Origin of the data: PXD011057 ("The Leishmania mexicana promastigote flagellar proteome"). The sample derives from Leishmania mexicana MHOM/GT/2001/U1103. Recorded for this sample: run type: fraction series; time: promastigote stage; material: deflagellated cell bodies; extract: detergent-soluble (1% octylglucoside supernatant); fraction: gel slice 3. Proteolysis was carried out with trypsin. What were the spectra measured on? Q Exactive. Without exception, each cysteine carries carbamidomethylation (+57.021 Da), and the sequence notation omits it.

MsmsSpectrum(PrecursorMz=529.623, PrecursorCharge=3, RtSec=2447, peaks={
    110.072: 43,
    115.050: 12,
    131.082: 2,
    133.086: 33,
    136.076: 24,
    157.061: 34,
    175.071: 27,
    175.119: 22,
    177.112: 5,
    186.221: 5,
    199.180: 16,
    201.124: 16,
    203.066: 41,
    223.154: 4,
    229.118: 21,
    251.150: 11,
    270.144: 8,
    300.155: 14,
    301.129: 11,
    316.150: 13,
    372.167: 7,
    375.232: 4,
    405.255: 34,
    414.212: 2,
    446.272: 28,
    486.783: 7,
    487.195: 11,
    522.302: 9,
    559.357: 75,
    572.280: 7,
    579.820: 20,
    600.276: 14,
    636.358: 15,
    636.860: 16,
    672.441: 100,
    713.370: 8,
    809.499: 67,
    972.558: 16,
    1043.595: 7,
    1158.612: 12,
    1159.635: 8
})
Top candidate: SDLLDAYHLLASLR
How sure: high
Modifications: none
Elemental formula: C71H115N19O22
Calculated mass: 1585.8464 Da
Intensity explained: 82%
Bond coverage: 11 of 13
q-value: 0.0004
From protein: 5-methyltetrahydropteroyltriglutamate--homocysteine S-methyltransferase (LMXM_30_0010, E9B1E9)
Protein positions: 310-323
Measured neutral mass: 1585.847 Da
Residues the ladder does not order: S1-D2, S12-L13
Ions assigned:
110.072,imm. H
136.076,imm. Y
175.071,a2
175.119,y1
201.124,int SL
203.066,b2
223.154,int HL-CO
229.118,int DL
251.150,int HL
300.155,int LDA
301.129,int YH
316.150,b3
372.167,int AYH
375.232,y3
405.255,y7²⁺
414.212,int YHL
446.272,y4
486.783,y8²⁺
487.195,int DAYH
522.302,y9²⁺
559.357,y5
579.820,y10²⁺
636.358,y11²⁺
636.860,y11²⁺ iso1
672.441,y6
809.499,y7
972.558,y8
1043.595,y9
1158.612,y10